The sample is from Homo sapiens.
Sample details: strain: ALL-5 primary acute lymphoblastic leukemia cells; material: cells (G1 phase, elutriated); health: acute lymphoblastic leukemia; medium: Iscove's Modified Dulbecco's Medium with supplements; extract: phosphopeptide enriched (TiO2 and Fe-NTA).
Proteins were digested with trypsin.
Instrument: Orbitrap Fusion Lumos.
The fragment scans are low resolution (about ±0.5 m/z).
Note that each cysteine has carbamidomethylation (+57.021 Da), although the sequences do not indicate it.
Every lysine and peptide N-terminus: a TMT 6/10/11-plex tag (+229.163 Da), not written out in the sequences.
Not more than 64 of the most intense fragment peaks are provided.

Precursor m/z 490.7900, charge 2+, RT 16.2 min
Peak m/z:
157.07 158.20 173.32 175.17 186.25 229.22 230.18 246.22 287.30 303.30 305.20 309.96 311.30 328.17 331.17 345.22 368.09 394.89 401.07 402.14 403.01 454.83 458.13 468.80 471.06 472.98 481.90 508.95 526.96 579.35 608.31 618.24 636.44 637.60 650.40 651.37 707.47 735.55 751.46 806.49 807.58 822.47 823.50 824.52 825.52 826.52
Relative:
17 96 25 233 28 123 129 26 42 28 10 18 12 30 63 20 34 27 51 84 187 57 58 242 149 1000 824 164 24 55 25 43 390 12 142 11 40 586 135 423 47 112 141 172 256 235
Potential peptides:
- TASFVAR (98%)
Monoisotopic mass: 979.5654 Da
Mass error: +0.1 ppm
Matched intensity: 49%
Source protein: Splicing factor 3A subunit 1 (SF3A1, Q15459)
Position in protein: 56-62
Species: Homo sapiens
Measured neutral mass: 979.565 Da
Identified fragments:
- 175.17: y1
- 246.22: y2
- 345.22: y3
- 579.35: y5
- 650.40: y6
- 331.17: b1
- 402.14: b2
- 636.44: b4
- 735.55: b5
- 806.49: b6
- 158.20: y1-NH3
- 229.22: y2-NH3
- 328.17: y3-NH3
- 303.30: a1
- 608.31: a4
- 707.47: a5
- 481.90: p-H2O^2
- 637.60: b4 13C
- 651.37: y6 13C
- 807.58: b6 13C